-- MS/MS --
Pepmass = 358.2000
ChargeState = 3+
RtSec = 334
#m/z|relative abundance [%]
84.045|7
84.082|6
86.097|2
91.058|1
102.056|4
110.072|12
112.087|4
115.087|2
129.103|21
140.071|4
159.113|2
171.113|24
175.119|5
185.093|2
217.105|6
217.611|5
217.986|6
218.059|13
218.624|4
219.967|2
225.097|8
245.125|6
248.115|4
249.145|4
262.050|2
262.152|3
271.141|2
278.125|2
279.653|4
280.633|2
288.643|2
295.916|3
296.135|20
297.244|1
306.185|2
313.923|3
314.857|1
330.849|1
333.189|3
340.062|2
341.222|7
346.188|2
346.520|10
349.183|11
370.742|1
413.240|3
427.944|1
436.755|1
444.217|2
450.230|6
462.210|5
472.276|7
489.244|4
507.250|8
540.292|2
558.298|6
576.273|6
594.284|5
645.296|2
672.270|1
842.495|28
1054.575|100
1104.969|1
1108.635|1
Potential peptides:
- ETKRPQASR - confident
Modified residues: none
Chemical formula: C43H77N17O15
Precursor error: -0.3 ppm
Explained intensity: 22%
Cleavages seen: 6 of 8
Protein's organism: Homo sapiens
Assignments:
- 842.495: y7
- 472.276: y8²⁺
- 84.045: imm(E-H2O)
- 84.082: imm(K-NH3)
- 245.125: y2-NH3
- 558.298: y5
- 175.119: y1
- 112.087: imm(R-NH3)
- 102.056: a1
- 249.145: b4-H2O²⁺
- 279.653: y5²⁺
- 262.152: y2
- 413.240: y7-NH3²⁺
- 333.189: y3
- 271.141: y5-NH3²⁺
- 540.292: y5-H2O
- 444.217: y4-NH3

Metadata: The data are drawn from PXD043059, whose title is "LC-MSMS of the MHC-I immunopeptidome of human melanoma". Source species: Homo sapiens. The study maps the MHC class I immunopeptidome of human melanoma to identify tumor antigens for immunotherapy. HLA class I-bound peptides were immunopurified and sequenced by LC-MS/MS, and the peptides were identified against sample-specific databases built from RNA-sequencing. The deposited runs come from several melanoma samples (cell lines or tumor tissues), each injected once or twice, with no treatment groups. Recorded for this sample: extract: MHC class I immunoprecipitated peptides. The workflow contained no protease digestion step. Data acquired on orbitrap.